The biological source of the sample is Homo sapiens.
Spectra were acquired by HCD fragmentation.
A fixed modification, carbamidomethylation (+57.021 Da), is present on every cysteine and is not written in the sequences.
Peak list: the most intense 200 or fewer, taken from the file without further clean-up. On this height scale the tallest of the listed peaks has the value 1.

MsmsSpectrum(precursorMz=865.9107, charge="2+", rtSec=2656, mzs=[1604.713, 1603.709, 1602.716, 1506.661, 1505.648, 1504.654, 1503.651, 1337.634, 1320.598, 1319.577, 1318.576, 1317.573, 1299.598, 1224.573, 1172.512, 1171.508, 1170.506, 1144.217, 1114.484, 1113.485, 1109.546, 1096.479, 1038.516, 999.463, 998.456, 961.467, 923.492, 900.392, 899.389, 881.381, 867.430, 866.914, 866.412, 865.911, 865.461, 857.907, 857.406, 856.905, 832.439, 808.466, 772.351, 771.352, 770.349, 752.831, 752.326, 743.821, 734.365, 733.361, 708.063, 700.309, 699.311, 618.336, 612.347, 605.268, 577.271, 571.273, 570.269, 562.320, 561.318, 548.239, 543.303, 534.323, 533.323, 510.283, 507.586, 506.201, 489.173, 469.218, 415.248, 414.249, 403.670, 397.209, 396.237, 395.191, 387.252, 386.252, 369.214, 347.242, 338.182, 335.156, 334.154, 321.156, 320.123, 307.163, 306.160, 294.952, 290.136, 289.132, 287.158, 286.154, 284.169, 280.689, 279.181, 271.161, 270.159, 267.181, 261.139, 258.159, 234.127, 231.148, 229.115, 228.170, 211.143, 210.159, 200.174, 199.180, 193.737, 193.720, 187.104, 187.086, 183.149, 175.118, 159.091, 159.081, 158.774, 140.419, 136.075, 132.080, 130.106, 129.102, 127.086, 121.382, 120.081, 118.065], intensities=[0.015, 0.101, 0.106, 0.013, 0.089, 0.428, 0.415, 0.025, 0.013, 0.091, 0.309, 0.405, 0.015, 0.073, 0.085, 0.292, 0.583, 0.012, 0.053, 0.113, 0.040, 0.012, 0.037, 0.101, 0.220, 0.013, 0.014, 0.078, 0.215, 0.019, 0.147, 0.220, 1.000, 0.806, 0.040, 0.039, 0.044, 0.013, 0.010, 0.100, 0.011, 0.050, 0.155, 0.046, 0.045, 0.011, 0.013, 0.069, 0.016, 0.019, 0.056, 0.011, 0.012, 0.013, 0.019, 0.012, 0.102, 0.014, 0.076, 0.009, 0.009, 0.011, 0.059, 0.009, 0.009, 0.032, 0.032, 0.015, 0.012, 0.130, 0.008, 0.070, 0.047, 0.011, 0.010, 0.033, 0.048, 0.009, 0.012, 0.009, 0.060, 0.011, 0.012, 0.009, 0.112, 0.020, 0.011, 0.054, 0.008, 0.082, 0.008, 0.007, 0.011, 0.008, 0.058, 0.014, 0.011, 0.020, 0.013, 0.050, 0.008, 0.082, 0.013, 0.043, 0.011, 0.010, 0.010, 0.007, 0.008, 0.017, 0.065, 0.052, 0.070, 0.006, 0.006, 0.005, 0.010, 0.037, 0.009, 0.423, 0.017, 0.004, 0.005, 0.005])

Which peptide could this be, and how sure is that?
KVWFGDVEAETMYR, probability 0.99

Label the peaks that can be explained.
mz,ion
175.12,y1
338.18,y2
469.22,y3
570.27,y4
699.31,y5
770.35,y6
899.39,y7
998.46,y8
1113.49,y9
1170.51,y10
1317.57,y11
1503.65,y12
752.33,y12^2
1602.72,y13
228.17,b2
414.25,b3
561.32,b4
618.34,b5
733.36,b6
832.44,b7
961.47,b8
321.16,y2-NH3
881.38,y7-H2O
548.24,y9-H2O^2
743.82,y12-NH3^2
210.16,b2-H2O
211.14,b2-NH3
396.24,b3-H2O
543.30,b4-H2O
200.17,a2
386.25,a3
533.32,a4
856.91,precursor-H2O^2
857.41,precursor-NH3^2
865.91,precursor^2
258.16,int. VW-CO
286.15,int. VW
306.16,int. WF-CO
320.12,int. FGD
334.15,int. WF
506.20,int. WFGD
120.08,immonium F
136.08,immonium Y
159.09,immonium W
287.16,int. VW iso1
307.16,int. WF-CO iso1
335.16,int. WF iso1
387.25,a3 iso1
534.32,a4 iso1
562.32,b4 iso1
571.27,y4 iso1
700.31,y5 iso1
734.37,b6 iso1
752.83,y12^2 iso1
771.35,y6 iso1
772.35,y6 iso2
857.91,precursor-NH3^2 iso1
866.41,precursor^2 iso1
866.91,precursor^2 iso2
900.39,y7 iso1
999.46,y8 iso1
1114.48,y9 iso1
1171.51,y10 iso1
1172.51,y10 iso2
1318.58,y11 iso1
1319.58,y11 iso2
1504.65,y12 iso1
1505.65,y12 iso2
1506.66,y12 iso3
1603.71,y13 iso1
1604.71,y13 iso2

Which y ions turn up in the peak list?
y1, y2, y3, y4, y5, y6, y7, y8, y9, y10, y11, y12 and y13.

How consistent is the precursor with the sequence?
Computed m/z 865.9140, giving -3.8 ppm error.

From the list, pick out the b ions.
b2, b3, b4, b5, b6, b7 and b8.